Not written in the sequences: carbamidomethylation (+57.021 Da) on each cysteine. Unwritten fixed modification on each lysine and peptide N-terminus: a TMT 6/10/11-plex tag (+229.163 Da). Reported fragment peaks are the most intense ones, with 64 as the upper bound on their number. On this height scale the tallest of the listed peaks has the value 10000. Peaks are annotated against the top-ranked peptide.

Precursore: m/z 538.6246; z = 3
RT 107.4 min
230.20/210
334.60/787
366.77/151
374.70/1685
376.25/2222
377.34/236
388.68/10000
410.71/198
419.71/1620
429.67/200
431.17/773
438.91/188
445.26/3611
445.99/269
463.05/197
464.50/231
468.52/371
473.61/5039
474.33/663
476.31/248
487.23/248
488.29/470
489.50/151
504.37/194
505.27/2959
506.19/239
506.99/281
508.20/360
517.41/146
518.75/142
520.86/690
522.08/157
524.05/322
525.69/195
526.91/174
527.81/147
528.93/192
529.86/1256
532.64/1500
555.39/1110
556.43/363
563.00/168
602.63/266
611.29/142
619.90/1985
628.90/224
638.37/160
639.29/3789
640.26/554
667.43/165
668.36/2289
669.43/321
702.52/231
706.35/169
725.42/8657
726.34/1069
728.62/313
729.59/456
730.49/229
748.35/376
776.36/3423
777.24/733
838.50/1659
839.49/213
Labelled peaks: 376.25: y1 +K | 505.27: y2 +E | 668.36: y3 +Y | 725.42: y4 +G | 838.50: y5 +L | 419.71: y5^2+ | 508.20: b2 +FM | 639.29: b3 +M | 776.36: b4 +H | 388.68: b4^2+ | 445.26: b5^2+ +L | 473.61: b6^2+ +G | 555.39: b7^2+ +Y | 532.64: p-H2O^3+ | 506.19: y2 isotope | 640.26: b3 isotope | 669.43: y3 isotope | 726.34: y4 isotope | 777.24: b4 isotope | 839.49: y5 isotope
Top hit: FMMHLGYEK
ID confidence: very strong, 99%
Calculated mass: 1612.8511 Da
Mass error: +0.5 ppm
Matched intensity: 76%
Bonds covered: 7 of 8
Neutral mass: 1612.852 Da
Specificity: one end was not made by the enzyme
Order taken from the database: F1-M2

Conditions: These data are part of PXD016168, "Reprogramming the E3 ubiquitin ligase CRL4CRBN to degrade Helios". The specimen is from Homo sapiens. The sample: run type: fraction series; strain: Jurkat; material: cells; health: T-cell acute lymphoblastic leukemia cell line; time: 4 hours; tmt channels: vehicle (DMSO) x3, ALV1 1 µM, ALV2 1 µM; fraction: 5. Digestion was done with trypsin. MS2 spectra: CID, acquired on Orbitrap Fusion Lumos. Expect fragment mass errors of up to 0.5 m/z.